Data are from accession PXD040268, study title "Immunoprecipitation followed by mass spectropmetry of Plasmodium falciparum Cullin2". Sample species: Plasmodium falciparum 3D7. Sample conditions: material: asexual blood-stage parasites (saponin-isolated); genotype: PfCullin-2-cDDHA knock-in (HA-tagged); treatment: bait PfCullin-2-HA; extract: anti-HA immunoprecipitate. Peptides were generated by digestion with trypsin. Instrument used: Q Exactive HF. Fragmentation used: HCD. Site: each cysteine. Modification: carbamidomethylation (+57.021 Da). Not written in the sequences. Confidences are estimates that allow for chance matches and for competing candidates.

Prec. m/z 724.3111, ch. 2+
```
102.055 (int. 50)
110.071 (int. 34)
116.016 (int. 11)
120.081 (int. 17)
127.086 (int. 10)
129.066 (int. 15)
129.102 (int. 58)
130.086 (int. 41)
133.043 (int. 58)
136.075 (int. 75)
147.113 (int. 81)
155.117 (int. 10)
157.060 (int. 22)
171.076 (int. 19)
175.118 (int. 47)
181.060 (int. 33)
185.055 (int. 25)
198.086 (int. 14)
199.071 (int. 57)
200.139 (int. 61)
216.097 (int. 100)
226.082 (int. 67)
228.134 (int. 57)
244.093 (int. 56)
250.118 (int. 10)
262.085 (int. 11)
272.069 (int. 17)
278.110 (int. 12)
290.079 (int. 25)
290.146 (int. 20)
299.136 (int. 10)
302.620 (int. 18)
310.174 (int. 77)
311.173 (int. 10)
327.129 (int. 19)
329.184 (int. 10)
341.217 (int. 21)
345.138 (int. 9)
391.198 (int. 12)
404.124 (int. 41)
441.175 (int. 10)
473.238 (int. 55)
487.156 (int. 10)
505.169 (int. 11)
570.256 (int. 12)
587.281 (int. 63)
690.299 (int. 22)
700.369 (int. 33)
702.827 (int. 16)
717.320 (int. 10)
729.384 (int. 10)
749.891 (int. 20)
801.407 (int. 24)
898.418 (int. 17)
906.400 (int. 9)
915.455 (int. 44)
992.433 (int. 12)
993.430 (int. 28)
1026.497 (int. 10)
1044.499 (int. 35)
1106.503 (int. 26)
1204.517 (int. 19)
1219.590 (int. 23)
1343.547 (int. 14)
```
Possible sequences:
* NECENTLNYYK 99%
Theoretical neutral mass: 1446.6085 Da
Mass error: -0.6 ppm
Cleavages seen: 9 of 10
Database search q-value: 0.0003
Stretches of unproven order: N1-E2
What each peak is: 147.113 is y1; 310.174 is y2; 473.238 is y3; 587.281 is y4; 700.369 is y5; 801.407 is y6; 915.455 is y7; 1044.499 is y8; 1204.517 is y9; 244.093 is b2; 404.124 is b3; 129.102 is y1-H2O; 130.086 is y1-NH3; 570.256 is y4-NH3; 898.418 is y7-NH3; 1026.497 is y8-H2O; 226.082 is b2-H2O; 216.097 is a2; 200.139 is internal LN-CO; 228.134 is internal LN; 262.085 is internal EC-CO; 272.069 is internal EC-H2O; 290.079 is internal EC; 327.129 is internal ENT-H2O; 345.138 is internal ENT; 391.198 is internal LNY; 441.175 is internal NYY; 505.169 is internal CENT; 102.055 is immonium E; 133.043 is immonium C(cam); 136.075 is immonium Y